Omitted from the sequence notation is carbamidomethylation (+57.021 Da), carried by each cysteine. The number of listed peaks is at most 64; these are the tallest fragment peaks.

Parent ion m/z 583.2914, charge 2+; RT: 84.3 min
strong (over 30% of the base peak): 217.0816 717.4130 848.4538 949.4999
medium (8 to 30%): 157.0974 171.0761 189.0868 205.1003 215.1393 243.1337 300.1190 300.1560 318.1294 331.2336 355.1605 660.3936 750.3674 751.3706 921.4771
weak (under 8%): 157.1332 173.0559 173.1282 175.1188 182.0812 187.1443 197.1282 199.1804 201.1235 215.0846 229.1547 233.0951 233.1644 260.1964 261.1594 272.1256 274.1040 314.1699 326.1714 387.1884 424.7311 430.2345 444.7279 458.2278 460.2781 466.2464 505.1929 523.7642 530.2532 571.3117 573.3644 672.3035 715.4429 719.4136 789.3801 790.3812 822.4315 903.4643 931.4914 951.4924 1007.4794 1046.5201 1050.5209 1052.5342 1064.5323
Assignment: TDTMGSLEALK 99%
Modified residues: none
Calculated mass: 1164.5696 Da
Backbone bonds with an ion: 9 of 10
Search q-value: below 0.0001
Taxon: Aquifex aeolicus
Precursor neutral mass: 1164.568 Da
Explained peaks:
717.41,y7
217.08,b2
848.45,y8
949.50,y9
318.13,b3
189.09,a2
300.12,b3-18
205.10,internal-TM-28
331.23,y3
660.39,y6
215.14,internal-LE-28
243.13,internal-LE
260.20,y2
460.28,y4
523.76,y10-18^2+
1064.53,y10
173.13,internal-SL-28
233.10,internal-TM
573.36,y5
201.12,internal-SL
466.25,y9-18^2+
424.73,y8^2+
314.17,internal-LEA
1046.52,y10-18
215.08,internal-TM-18
931.49,y9-18
387.19,internal-GSLE

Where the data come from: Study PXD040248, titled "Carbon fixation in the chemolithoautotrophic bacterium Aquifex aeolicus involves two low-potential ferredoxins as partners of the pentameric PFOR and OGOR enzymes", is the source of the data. In terms of species, the sample is from Aquifex aeolicus. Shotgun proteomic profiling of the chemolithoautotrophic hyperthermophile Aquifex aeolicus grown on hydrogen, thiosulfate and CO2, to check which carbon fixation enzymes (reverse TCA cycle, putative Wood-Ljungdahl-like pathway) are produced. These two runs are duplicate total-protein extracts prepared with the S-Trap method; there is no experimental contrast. Sample conditions: strain: VF5; material: cells; medium: SME mineral medium with thiosulfate under H2/CO2; time: late exponential phase; extract: total protein extract (5% SDS), S-Trap digestion. Cleaved with trypsin. Mass spectrometer Q Exactive, fragmentation HCD.